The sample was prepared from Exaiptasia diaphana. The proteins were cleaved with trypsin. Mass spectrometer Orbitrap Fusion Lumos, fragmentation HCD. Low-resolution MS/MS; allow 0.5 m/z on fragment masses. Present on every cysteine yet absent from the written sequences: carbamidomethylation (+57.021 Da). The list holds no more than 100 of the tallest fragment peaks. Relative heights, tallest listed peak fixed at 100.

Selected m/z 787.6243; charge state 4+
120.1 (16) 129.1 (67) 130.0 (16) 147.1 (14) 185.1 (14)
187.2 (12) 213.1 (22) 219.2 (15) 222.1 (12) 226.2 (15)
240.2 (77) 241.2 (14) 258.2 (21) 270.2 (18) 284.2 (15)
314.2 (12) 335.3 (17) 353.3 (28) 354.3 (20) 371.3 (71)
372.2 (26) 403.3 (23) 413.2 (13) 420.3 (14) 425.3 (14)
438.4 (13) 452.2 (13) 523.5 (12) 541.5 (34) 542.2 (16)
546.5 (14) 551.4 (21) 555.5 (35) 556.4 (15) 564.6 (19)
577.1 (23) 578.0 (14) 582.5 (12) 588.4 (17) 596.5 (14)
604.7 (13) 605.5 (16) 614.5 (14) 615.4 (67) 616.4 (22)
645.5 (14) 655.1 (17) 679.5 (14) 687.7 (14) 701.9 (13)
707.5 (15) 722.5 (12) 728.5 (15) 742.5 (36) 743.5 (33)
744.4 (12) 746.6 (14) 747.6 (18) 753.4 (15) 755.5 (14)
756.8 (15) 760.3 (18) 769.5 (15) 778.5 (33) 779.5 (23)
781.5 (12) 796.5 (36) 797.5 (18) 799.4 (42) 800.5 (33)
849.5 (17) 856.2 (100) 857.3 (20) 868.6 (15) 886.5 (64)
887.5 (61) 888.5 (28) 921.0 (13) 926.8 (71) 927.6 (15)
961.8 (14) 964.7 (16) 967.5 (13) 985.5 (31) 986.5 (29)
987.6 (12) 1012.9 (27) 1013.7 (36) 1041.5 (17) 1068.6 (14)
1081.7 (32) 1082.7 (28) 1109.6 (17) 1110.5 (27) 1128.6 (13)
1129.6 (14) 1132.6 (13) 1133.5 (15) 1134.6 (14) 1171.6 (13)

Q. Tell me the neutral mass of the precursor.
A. Multiplying (m/z − 1.00728) by 4 gives a neutral mass of 3146.468 Da.

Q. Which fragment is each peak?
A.
856.2	y23 3+ or y8
240.2	b2-H2O
371.3	b3
926.8	y25 3+
615.4	y6
129.1	y1-H2O
541.5	y10 2+
1081.7	y10
353.3	b3-H2O
372.2	b3 isotope
403.3	y4
616.4	y6 isotope
258.2	b2
964.7	y17 2+
728.5	y7
147.1	y1
967.5	y9-NH3 or a9

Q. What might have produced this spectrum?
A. EKIPDPDAEKPDDWDEDAPQKIPDANAK
Confidence: firm

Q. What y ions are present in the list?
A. y1, y4, y6, y7, y10, y17 and y25.

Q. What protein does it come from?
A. Calnexin (A0A913YSJ0), residues 305 to 332.

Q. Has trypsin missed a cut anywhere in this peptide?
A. Yes, 2: after K2 and K21.